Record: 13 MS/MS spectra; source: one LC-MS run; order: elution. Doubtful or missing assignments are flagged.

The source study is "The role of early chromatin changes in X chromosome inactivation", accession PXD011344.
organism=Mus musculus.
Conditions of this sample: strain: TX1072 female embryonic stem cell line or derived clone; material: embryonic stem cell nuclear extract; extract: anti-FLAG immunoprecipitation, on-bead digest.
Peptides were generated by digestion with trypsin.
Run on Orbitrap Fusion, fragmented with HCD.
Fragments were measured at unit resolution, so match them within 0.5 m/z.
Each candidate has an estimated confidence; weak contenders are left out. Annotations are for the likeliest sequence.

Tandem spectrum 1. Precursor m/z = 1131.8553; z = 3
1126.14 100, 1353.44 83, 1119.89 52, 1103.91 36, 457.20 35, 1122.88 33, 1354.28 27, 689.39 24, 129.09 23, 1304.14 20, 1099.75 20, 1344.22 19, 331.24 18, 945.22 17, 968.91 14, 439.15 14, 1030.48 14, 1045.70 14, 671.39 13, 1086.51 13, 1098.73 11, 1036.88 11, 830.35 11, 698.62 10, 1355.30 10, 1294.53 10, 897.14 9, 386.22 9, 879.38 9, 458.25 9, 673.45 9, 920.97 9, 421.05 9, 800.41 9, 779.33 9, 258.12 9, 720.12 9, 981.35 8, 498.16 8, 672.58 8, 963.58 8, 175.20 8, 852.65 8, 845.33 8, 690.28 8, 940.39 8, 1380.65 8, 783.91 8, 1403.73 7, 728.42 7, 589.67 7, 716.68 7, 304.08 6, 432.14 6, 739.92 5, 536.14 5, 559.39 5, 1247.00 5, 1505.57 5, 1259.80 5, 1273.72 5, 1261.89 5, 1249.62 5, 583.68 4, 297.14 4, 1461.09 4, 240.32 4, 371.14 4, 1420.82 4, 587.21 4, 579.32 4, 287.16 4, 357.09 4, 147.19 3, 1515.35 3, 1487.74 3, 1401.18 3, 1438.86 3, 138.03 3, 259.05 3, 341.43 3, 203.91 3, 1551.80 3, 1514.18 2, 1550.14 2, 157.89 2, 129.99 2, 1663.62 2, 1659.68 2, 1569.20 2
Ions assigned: 147.19 (y1 +K), 331.24 (y3 +PS), 739.92 (y14²⁺), 1663.62 (y16 +NA), 945.22 (y19²⁺ +GPA), 673.45 (y21³⁺ +GA), 1353.44 (y28²⁺), 1420.82 (y29²⁺ +C[+31.9898]), 258.12 (b2 +EQ), 386.22 (b3 +K), 457.20 (b4 +A), 1505.57 (b15), 1659.68 (b17 +GP), 830.35 (b17²⁺), 129.09 (y1-H2O), 1344.22 (y28-H2O²⁺), 439.15 (b4-H2O), 671.39 (b6-H2O), 1487.74 (b15-H2O), 1099.75 (b23-H2O²⁺), 689.39 (b6 or b13²⁺), 1294.53 (b27²⁺ or y27-H2O²⁺), 1126.14 (parent-H2O³⁺), 458.25 (b4 isotope)
Peptide: EQKAPC[+31.9898]VSESQSAGAGPANAATQGKEGPYSEPSK (prob. 40%)

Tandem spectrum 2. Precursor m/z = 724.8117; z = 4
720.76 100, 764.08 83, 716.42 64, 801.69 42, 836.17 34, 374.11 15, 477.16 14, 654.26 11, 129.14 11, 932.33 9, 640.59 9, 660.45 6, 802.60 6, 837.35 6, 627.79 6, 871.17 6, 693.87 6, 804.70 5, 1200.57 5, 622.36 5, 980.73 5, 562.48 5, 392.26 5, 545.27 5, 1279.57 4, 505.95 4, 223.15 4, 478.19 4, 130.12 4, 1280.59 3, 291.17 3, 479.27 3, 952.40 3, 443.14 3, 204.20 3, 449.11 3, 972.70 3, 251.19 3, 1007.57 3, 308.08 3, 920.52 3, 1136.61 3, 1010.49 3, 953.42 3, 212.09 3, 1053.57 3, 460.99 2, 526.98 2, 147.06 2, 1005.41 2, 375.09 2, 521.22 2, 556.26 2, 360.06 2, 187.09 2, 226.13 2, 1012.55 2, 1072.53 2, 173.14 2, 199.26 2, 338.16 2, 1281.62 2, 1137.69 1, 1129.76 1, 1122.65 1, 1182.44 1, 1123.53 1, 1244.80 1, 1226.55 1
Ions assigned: 147.06 (y1 +K), 204.20 (y2 +G), 291.17 (y3 +S), 392.26 (y4 +T), 521.22 (y5 +E), 622.36 (y6 +T), 952.40 (y9 +SEN), 1053.57 (y10 +T), 1279.57 (y12 +PE), 640.59 (y12²⁺), 804.70 (y15²⁺ +AEK), 764.08 (y21³⁺), 801.69 (y22³⁺ +L), 129.14 (y1-H2O), 477.16 (b4-NH3), 1005.41 (b9-H2O), 374.11 (b3-NH3 or y4-H2O), 836.17 (y23³⁺ or b22³⁺), 478.19 (b4-NH3 isotope), 1280.59 (y12 isotope)
Peptide: M[+15.9949]ENCLGDSR[+0.9840]HEAEKPETSENTETSGK (prob. 40%); or M[+15.9949]EN[+0.9840]CLGDSRHEAEKPETSENTETSGK (prob. 35%); or MEN[+0.9840]CLGDSRH[+15.9949]EAEKPETSENTETSGK (prob. 5%); or M[+15.9949]ENCLGDSRHEAEKPETSEN[+0.9840]TETSGK (prob. 5%)
Species: Mus musculus

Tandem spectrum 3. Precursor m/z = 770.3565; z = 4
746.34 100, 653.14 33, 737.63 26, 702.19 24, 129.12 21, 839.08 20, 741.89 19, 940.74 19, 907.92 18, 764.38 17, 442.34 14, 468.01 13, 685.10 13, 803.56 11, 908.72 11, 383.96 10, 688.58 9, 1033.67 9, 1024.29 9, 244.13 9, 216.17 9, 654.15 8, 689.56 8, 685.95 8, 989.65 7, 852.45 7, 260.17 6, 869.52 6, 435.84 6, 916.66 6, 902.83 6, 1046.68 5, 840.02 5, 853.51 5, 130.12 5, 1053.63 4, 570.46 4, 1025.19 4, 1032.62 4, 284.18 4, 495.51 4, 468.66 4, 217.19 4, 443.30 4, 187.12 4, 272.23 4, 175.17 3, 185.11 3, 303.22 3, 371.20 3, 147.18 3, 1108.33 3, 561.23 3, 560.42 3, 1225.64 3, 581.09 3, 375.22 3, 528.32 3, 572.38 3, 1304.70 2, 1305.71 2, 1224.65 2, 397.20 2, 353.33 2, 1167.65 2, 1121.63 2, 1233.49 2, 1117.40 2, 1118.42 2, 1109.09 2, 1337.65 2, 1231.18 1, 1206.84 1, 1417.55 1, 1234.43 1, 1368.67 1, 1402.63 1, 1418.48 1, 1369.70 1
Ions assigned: 175.17 (y1 +R), 442.34 (y4 +PLG), 570.46 (y5 +K), 383.96 (y7²⁺ +PV), 1402.63 (y13), 702.19 (y13²⁺), 737.63 (y14²⁺ +A), 940.74 (y25³⁺), 260.17 (b2 +MK), 375.22 (b3 +D), 803.56 (b13²⁺), 839.08 (b14²⁺ +A), 468.01 (y9-H3PO4²⁺), 1304.70 (y13-H3PO4), 688.58 (y14-H3PO4²⁺), 907.92 (y25-H3PO4³⁺), 1108.33 (b20-H3PO4²⁺), 653.14 (y13-H3PO4²⁺ or y12²⁺), 1024.29 (y19²⁺ or b18²⁺), 746.34 (parent-H3PO4⁴⁺), 443.30 (y4 isotope)
Peptide: MKDNEEREQNCDLAPSGEVS[+79.9663]PVKPLGR (prob. 55%); or MKDNEEREQNCDLAPS[+79.9663]GEVSPVKPLGR (prob. 25%)

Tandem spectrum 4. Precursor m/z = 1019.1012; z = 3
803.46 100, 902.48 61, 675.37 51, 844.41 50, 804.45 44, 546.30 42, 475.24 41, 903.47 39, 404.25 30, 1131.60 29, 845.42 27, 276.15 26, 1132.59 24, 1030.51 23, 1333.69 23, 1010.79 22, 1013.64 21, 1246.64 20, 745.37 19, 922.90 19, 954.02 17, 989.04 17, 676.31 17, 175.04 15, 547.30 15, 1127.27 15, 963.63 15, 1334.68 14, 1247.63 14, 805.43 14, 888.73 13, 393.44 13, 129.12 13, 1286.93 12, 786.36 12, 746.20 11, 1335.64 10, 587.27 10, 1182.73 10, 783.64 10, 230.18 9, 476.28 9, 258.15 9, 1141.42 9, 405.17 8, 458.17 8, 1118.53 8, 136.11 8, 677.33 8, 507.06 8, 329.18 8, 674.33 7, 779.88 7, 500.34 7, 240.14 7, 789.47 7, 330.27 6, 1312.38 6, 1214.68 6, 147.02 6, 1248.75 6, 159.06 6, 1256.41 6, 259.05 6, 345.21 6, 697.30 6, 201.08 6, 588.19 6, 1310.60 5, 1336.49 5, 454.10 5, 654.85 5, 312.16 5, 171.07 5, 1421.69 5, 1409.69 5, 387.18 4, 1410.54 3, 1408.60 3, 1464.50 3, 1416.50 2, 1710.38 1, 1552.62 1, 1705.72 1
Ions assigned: 175.04 (y1 +R), 276.15 (y2 +T), 404.25 (y3 +Q), 475.24 (y4 +A), 546.30 (y5 +A), 675.37 (y6 +E), 803.46 (y7 +Q), 902.48 (y8 +V), 1030.51 (y9 +Q), 1131.60 (y10 +T), 1333.69 (y12 +SD), 783.64 (y14²⁺ +EC), 258.15 (b2 +KE), 329.18 (b3 +A), 458.17 (b4 +E), 587.27 (b5 +E), 674.33 (b6 +S), 745.37 (b7 +A), 844.41 (b8 +V), 1013.64 (b19²⁺), 1127.27 (b21²⁺ +QV), 387.18 (y3-NH3), 786.36 (y7-NH3), 240.14 (b2-H2O), 312.16 (b3-NH3), 1705.72 (b16-NH3), 954.02 (b18-H2O²⁺), 230.18 (a2), 1182.73 (y22-H2O²⁺ or b22-NH3²⁺), 405.17 (y3 isotope), 476.28 (y4 isotope), 547.30 (y5 isotope), 676.31 (y6 isotope), 746.20 (b7 isotope), 804.45 (y7 isotope), 845.42 (b8 isotope), 903.47 (y8 isotope), 1132.59 (y10 isotope), 1334.68 (y12 isotope)
Peptide: KEAEESAVCAVED[-18.0106]M[+15.9949]ECSDTQVQEAAQTR (prob. 40%); or KEAEESAVCAVE[-18.0106]DM[+15.9949]ECSDTQVQEAAQTR (prob. 30%); or KEAEESAVCAVEDM[+15.9949]E[-18.0106]CSDTQVQEAAQTR (prob. 15%)
Species: Mus musculus

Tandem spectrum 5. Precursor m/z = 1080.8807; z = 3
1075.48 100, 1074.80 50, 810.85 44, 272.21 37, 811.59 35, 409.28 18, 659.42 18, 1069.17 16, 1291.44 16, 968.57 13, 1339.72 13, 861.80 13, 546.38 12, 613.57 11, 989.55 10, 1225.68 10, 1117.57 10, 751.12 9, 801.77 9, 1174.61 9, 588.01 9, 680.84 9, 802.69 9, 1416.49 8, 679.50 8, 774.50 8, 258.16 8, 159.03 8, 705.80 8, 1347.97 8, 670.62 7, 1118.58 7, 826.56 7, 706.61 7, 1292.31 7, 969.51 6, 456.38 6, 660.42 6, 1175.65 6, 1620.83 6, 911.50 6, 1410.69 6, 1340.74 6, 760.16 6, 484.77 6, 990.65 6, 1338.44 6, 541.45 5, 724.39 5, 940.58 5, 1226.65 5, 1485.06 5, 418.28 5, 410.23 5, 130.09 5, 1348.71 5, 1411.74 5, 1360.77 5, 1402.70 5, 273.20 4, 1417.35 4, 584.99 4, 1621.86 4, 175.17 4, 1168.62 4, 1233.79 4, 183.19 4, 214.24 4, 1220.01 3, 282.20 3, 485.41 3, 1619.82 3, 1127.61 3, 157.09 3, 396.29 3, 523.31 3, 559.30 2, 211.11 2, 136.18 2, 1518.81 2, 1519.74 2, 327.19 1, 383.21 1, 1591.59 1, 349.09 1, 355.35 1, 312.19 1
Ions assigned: none made
Peptide: not identified

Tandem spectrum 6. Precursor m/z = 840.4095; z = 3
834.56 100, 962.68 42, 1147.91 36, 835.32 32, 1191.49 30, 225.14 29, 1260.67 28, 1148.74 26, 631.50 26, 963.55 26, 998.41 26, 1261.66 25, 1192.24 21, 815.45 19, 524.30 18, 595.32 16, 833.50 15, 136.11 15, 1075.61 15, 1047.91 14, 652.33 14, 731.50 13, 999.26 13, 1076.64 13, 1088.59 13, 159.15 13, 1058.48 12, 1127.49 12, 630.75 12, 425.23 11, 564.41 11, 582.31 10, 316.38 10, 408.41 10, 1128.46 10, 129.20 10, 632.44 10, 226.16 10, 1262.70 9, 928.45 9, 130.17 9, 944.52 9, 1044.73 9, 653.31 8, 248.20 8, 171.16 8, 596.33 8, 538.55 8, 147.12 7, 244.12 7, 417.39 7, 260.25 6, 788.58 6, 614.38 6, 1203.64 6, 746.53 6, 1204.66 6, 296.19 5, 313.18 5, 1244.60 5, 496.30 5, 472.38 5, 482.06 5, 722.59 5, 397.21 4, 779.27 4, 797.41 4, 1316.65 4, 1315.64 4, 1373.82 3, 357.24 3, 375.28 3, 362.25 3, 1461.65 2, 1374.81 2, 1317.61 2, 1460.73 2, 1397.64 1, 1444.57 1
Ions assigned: 147.12 (y1 +K), 248.20 (y2 +T), 362.25 (y3 +N), 316.38 (y5²⁺ +LR), 746.53 (y6 +D), 833.50 (y7 +S), 417.39 (y7²⁺), 962.68 (y8 +E), 1075.61 (y9 +L), 538.55 (y9²⁺), 1461.65 (y13), 731.50 (y13²⁺), 998.41 (y18²⁺), 1047.91 (y19²⁺ +V), 1147.91 (y21²⁺ +AE), 1191.49 (y22²⁺ +S), 225.14 (b2 +HS), 296.19 (b3 +A), 425.23 (b4 +E), 524.30 (b5 +V), 595.32 (b6 +A), 652.33 (b7 +G), 815.45 (b8 +Y), 408.41 (b8²⁺), 472.38 (b9²⁺ +Q), 1058.48 (b10 +D), 1315.64 (b13 +SIG), 1444.57 (b14 +Q[+0.9840]), 779.27 (b15²⁺ +L), 129.20 (y1-H2O), 614.38 (y5-NH3), 944.52 (y8-H2O), 797.41 (b8-H2O), 564.41 (b11-H2O²⁺), 397.21 (a4), 496.30 (a5), 631.50 (y5 or y11²⁺), 1127.49 (b11-H2O or b21-H2O²⁺), 834.56 (parent-H2O³⁺), 136.11 (immonium Y), 596.33 (b6 isotope), 963.55 (y8 isotope), 1316.65 (b13 isotope)
Peptide: HSAEVAGYQDSIGQ[+0.9840]LESDLRNTK (prob. 55%); or HSAEVAGYQDSIGQLESDLRNTK isolated at M+1 (prob. 15%); or HSAEVAGYQDSIGQLESDLRN[+0.9840]TK (prob. 15%); or HSAEVAGYQ[+0.9840]DSIGQLESDLRNTK (prob. 5%)
Species: Mus musculus

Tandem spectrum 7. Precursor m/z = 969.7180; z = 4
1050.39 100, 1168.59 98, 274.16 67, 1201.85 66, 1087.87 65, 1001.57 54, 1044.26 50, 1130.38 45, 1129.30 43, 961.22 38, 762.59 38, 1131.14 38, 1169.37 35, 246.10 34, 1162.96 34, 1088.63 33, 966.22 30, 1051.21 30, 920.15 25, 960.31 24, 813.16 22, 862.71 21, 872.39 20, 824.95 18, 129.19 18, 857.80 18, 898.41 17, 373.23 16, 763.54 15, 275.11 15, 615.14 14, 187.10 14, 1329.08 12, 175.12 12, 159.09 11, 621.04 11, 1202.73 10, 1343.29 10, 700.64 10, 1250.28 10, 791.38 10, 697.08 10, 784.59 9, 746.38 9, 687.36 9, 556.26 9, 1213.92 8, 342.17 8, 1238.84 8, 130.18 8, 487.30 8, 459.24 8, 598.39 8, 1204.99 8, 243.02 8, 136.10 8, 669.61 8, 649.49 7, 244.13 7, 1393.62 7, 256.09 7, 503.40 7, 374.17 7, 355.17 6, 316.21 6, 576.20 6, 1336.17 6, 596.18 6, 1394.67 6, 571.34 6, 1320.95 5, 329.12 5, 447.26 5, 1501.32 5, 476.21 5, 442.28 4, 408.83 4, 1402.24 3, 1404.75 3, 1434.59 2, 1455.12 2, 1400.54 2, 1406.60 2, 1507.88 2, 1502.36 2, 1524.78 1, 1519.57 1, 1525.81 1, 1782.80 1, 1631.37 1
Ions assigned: 175.12 (y1 +R), 503.40 (y4 +VKT), 898.41 (y7 +HEE), 1524.78 (y13), 1050.39 (y18²⁺), 700.64 (y18³⁺), 1250.28 (y22²⁺), 1343.29 (y24²⁺ +GE), 1393.62 (y25²⁺ +T), 1501.32 (y27²⁺ +SQ), 1044.26 (y28³⁺ +E), 1087.87 (y29³⁺ +M), 1168.59 (y31³⁺ +NQ), 1201.85 (y32³⁺ +V), 274.16 (b2 +SW), 373.23 (b3 +V), 187.10 (b3²⁺), 487.30 (b4 +N), 615.14 (b5 +Q), 746.38 (b6 +M), 256.09 (b2-H2O), 355.17 (b3-H2O), 598.39 (b5-NH3), 246.10 (a2), 459.24 (a4), 1001.57 (y27³⁺ or y17²⁺), 136.10 (immonium Y), 159.09 (immonium W), 1525.81 (y13 isotope)
Peptide: SWVNQMESQTGEASKLPYDVTPEQ[+0.9840]ALSHEEVKTR (prob. 55%); or SWVNQMESQTGEASKLPYDVTPEQALSHEEVKTR isolated at M+1 (prob. 15%); or SWVNQMESQ[+0.9840]TGEASKLPYDVTPEQALSHEEVKTR (prob. 5%)

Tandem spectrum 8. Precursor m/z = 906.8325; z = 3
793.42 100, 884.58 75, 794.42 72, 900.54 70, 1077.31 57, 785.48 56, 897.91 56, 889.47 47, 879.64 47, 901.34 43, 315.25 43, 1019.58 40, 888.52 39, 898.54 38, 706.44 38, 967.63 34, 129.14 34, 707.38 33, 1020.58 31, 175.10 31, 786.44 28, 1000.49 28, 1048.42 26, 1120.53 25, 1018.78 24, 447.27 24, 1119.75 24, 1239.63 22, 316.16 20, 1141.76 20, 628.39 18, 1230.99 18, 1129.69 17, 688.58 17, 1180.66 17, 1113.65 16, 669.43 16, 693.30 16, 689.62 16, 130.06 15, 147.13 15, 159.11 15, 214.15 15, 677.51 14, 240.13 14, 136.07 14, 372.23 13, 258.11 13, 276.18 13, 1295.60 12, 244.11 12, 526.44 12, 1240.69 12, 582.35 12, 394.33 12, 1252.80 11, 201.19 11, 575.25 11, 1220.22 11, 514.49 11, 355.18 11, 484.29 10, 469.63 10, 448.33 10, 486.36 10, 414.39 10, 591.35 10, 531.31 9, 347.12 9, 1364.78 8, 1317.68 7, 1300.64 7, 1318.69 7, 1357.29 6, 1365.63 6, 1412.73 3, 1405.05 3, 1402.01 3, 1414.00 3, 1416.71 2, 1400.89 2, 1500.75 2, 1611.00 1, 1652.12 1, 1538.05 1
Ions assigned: 175.10 (y1 +R), 531.31 (y4 +EQV), 526.44 (y9²⁺), 1180.66 (y10 +E), 1364.78 (y12 +LA), 1230.99 (y21²⁺), 1295.60 (y22²⁺ +E), 258.11 (b2 +KE), 315.25 (b5²⁺ +IEE), 677.51 (b11²⁺), 1538.05 (b13 +LA), 669.43 (y6-H2O), 240.13 (b2-H2O), 900.54 (parent-H2O³⁺), 1365.63 (y12 isotope)
Peptide: KEIEELKQELILAEIHNGVEQVR isolated at M+1 (prob. 50%); or KEIEELKQELILAEIHN[+0.9840]GVEQVR (prob. 5%)

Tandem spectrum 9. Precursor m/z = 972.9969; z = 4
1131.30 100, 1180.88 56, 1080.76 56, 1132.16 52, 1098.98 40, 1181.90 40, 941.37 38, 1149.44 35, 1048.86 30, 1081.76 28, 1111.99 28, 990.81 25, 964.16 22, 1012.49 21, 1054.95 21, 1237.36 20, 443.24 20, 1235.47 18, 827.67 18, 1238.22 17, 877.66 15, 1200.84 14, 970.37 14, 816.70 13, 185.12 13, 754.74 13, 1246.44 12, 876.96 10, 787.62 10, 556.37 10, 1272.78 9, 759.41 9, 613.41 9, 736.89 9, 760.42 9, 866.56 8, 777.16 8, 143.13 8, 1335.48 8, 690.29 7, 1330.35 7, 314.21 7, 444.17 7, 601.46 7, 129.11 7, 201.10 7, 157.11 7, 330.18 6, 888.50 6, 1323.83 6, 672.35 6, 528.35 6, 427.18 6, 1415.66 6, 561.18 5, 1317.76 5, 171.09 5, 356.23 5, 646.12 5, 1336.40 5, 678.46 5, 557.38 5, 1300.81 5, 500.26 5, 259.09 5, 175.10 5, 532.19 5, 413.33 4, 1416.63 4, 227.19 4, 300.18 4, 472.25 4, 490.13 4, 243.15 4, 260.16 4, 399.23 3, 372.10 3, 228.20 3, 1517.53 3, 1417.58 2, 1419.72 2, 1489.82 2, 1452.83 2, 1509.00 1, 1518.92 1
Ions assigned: 175.10 (y1 +R), 678.46 (y11²⁺), 877.66 (y15²⁺), 941.37 (y16²⁺ +Q), 1048.86 (y18²⁺ +DV), 1098.98 (y19²⁺ +T), 1149.44 (y20²⁺ +T), 1235.47 (y22²⁺ +AT), 1419.72 (b15), 157.11 (y1-H2O), 399.23 (y3-H2O), 528.35 (y4-H2O), 243.15 (b2-NH3), 300.18 (b3-NH3), 888.50 (b19-H2O²⁺)
Peptide: MKGSASESPSASVAEATTTDVQVTPTALLQLDREQ[+0.9840]IR (prob. 30%); or MKGSASESPSASVAEATTTDVQVTPTALLQ[+0.9840]LDREQIR (prob. 25%); or MKGSASESPSASVAEATTTDVQVTPTALLQLDREQIR isolated at M+1 (prob. 15%); or MKGSASESPSASVAEATTTDVQ[+0.9840]VTPTALLQLDREQIR (prob. 10%)
Species: Mus musculus

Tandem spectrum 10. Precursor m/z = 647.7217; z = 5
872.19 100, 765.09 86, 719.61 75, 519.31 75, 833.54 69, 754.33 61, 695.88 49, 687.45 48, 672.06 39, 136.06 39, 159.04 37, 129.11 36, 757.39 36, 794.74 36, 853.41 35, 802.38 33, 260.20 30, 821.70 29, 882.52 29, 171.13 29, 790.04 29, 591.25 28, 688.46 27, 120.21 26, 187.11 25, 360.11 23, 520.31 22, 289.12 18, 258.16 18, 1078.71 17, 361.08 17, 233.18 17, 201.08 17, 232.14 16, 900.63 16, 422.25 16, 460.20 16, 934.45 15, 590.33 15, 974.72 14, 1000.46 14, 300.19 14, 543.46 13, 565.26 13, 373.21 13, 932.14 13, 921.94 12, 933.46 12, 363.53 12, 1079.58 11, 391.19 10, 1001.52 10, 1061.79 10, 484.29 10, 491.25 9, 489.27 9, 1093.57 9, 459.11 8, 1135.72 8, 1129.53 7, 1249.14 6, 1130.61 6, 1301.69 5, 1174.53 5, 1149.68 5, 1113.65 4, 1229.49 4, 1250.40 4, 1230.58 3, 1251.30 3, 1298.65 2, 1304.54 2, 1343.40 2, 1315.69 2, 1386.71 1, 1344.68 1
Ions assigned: 422.25 (y3 +FQK), 519.31 (y4 +P), 260.20 (y4²⁺), 590.33 (y5 +A), 1149.68 (y10), 790.04 (y13²⁺ +EYH), 882.52 (y15²⁺ +GQ), 794.74 (y20³⁺), 591.25 (b5), 754.33 (b6 +Y), 853.41 (b7 +V), 1000.46 (b8 +F), 1113.65 (b9 +L), 672.06 (b11²⁺ +DN), 974.72 (b16²⁺), 695.88 (b17³⁺ +H), 719.61 (b18³⁺ +A), 757.39 (b19³⁺ +I), 1249.14 (b21²⁺ +VE), 833.54 (b21³⁺), 129.11 (y1-H2O), 258.16 (y2-NH3), 391.19 (a3), 1078.71 (y9 or b18²⁺), 120.21 (immonium F), 136.06 (immonium Y), 520.31 (y4 isotope), 1001.52 (b8 isotope)
Peptide: DRFDGYVFLDNKGQEYHAIVEFAPFQK isolated at M+1 (prob. 95%)
Elemental formula: C151H213N37O43; Species: Mus musculus

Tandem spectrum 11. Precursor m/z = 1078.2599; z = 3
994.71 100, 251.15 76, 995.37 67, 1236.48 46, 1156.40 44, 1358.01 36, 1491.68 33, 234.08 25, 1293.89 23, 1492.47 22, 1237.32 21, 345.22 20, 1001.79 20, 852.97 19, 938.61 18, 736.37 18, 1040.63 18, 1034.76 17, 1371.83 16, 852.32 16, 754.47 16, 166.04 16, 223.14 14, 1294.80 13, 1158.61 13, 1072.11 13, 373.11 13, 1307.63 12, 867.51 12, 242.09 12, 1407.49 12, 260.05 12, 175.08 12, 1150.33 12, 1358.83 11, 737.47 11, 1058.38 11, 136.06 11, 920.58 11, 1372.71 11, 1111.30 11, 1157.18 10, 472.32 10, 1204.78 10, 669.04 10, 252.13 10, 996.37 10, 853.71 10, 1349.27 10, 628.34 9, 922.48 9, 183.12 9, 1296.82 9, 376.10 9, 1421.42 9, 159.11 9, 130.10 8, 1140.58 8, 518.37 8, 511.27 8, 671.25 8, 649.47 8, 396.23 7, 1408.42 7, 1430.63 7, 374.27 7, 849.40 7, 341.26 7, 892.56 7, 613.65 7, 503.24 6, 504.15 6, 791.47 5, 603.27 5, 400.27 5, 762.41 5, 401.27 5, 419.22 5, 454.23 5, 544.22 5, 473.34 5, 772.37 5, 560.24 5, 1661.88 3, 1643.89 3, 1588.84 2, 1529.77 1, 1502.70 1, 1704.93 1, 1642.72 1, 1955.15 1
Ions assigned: 175.08 (y1 +R), 852.97 (y15²⁺), 1001.79 (y18²⁺ +GQL), 1058.38 (y19²⁺ +L), 1156.40 (y21²⁺ +PV), 1236.48 (y23²⁺ +GC), 1293.89 (y24²⁺ +D), 1358.01 (y25²⁺ +Q[+0.9840]), 1491.68 (y28²⁺ +PAV), 1040.63 (y29³⁺ +H), 251.15 (b2 +LH), 419.22 (b4 +PA), 518.37 (b5 +V), 260.05 (b5²⁺), 762.41 (b7 +Q[+0.9840]D), 922.48 (b9 +GC), 1529.77 (b15), 1349.27 (y25-H2O²⁺), 853.71 (b17-H2O²⁺), 223.14 (a2), 791.47 (a8), 995.37 (y28³⁺ or b20-H2O²⁺)
Peptide: LHPAVQ[+0.9840]DGCPVLGQLPPLVAPSLLEQEVRR (prob. 80%); or LHPAVQDGCPVLGQLPPLVAPSLLEQEVRR isolated at M+1 (prob. 5%)
Species: Mus musculus

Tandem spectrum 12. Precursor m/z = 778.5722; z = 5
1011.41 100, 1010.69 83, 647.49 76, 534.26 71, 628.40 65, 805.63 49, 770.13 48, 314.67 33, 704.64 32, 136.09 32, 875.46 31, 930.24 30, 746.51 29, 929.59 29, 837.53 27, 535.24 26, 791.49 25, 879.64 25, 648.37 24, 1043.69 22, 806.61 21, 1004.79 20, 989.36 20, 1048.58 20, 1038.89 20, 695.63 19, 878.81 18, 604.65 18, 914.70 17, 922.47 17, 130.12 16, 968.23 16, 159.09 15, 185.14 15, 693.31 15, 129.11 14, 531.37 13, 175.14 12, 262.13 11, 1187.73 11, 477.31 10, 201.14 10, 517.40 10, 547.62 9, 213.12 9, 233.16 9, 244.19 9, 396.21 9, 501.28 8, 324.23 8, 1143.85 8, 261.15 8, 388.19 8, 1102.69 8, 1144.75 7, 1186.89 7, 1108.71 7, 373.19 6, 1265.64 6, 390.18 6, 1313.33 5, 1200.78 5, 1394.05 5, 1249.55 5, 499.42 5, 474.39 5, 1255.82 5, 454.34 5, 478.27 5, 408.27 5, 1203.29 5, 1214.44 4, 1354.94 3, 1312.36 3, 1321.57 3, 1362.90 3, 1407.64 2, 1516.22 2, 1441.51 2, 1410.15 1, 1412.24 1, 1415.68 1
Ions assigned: 262.13 (y2 +DK), 390.18 (y3 +Q), 477.31 (y4 +S), 534.26 (y5 +G), 647.49 (y6 +L), 324.23 (y6²⁺), 746.51 (y7 +V), 1102.69 (y10 +WGL), 1265.64 (y11 +Y), 547.62 (b10²⁺), 604.65 (b11²⁺ +N), 1407.64 (b13 +SL), 704.64 (b13²⁺), 770.13 (b14²⁺ +M), 805.63 (b15²⁺ +A), 914.70 (b17²⁺ +M[+15.9949]A), 1043.69 (b19²⁺ +EE), 1255.82 (b23²⁺), 837.53 (b23³⁺), 1312.36 (b24²⁺ +L), 875.46 (b24³⁺), 1394.05 (b25²⁺ +Y), 929.59 (b25³⁺), 1010.69 (b27³⁺ +WG), 1048.58 (b28³⁺ +L), 129.11 (y1-H2O), 130.12 (y1-NH3), 244.19 (y2-H2O), 373.19 (y3-NH3), 517.40 (y5-NH3), 136.09 (immonium Y), 535.24 (y5 isotope), 648.37 (y6 isotope)
Peptide: ASEDLRNVAHNSLMAM[+15.9949]AEETGEHLYWGLVLGSQDK isolated at M+1 (prob. 35%); or ASEDLRN[+0.9840]VAHNSLMAM[+15.9949]AEETGEHLYWGLVLGSQDK (prob. 35%); or ASEDLRNVAHN[+0.9840]SLMAM[+15.9949]AEETGEHLYWGLVLGSQDK (prob. 25%)
Species: Mus musculus

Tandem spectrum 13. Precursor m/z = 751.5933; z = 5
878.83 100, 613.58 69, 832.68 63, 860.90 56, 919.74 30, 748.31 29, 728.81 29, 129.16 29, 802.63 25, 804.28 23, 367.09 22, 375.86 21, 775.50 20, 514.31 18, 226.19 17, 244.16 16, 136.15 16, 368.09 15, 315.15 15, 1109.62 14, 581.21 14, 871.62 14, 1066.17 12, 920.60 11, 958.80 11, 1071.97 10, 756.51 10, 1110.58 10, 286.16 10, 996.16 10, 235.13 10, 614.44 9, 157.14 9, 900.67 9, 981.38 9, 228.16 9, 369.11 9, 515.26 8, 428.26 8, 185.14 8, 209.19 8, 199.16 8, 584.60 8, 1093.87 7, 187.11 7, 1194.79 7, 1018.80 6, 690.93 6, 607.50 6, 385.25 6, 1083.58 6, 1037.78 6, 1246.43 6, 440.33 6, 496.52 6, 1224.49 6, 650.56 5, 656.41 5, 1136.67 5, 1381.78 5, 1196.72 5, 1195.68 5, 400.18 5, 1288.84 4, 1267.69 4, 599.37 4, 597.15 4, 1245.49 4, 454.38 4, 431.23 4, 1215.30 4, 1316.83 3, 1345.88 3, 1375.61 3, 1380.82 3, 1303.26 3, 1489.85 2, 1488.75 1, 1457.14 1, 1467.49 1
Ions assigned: 514.31 (y4), 375.86 (y6²⁺ +HV), 440.33 (y7²⁺ +E), 597.15 (y10²⁺ +SLL), 802.63 (y13²⁺ +FTY), 919.74 (y15²⁺ +PH), 900.67 (y22³⁺), 1071.97 (y26³⁺), 1109.62 (y27³⁺ +L), 244.16 (b2 +DK), 315.15 (b3 +A), 428.26 (b4 +I), 656.41 (b6 +LD), 958.80 (b16²⁺), 157.14 (y1-H2O), 226.19 (b2-H2O), 613.58 (y5 or y15³⁺), 136.15 (immonium Y), 515.26 (y4 isotope)
Peptide: DKAILDIERPDLMIYEPHFTYSLLEHVELPR isolated at M+1 (prob. 35%); or DKAILDIER[+0.9840]PDLMIYEPHFTYSLLEHVELPR (prob. 15%)